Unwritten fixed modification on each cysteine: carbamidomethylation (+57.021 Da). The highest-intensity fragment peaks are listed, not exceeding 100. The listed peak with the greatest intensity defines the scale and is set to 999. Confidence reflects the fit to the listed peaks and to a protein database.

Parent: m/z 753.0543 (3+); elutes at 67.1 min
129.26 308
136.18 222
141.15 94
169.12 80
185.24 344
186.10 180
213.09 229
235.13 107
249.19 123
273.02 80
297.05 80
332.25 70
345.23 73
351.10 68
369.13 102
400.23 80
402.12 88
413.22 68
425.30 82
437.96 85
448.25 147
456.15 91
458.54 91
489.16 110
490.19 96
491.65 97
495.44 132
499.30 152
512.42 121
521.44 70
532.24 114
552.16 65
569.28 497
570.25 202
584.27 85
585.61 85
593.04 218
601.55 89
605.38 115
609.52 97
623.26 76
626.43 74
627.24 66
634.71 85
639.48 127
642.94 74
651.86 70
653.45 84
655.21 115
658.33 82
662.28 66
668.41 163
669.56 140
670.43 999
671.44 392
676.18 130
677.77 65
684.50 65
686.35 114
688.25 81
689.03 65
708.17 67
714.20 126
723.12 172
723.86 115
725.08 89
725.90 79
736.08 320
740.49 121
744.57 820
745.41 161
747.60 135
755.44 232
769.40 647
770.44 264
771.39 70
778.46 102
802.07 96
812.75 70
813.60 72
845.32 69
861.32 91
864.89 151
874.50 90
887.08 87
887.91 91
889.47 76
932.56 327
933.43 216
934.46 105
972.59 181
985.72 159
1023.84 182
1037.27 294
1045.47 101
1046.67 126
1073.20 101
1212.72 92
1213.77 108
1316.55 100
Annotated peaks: imm. Y (136.18), b2-NH3 (169.12), y3 2+ (213.09), b3-H2O (297.05), b4 (402.12), y3 (425.30), y5-NH3 (552.16), y5 (569.28), y5 M+1 (570.25), b6-NH3 (584.27), y11 2+ (601.55), y6 (670.43), y6 M+1 (671.44), a7 (686.35), y13 2+ (723.12), b14-H2O 2+ (736.08), b14 2+ (744.57), y7 (769.40), y7 M+1 (770.44), b8 (813.60), y8 (932.56), y8 M+1 (933.43), y9 (1045.47), b12 (1212.72)
Potential peptides: {"GQESQALVKDGVLYVTGSYSR": "99%"}
PTMs: none
Molecular formula: C98H157N27O34
Calculated monoisotopic mass: 2256.1386 Da
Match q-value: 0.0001
Observed mass: 2256.141 Da

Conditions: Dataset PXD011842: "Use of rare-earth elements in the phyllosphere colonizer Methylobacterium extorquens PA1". Sample organism: Methylorubrum extorquens PA1. Conditions of this sample: strain: PA1; material: bacterial cells; setting: in planta (Arabidopsis thaliana phyllosphere). Peptides were generated by digestion with trypsin. Fragmentation was carried out by HCD, with Orbitrap Fusion as the instrument. The fragment scans are low resolution (about ±0.5 m/z).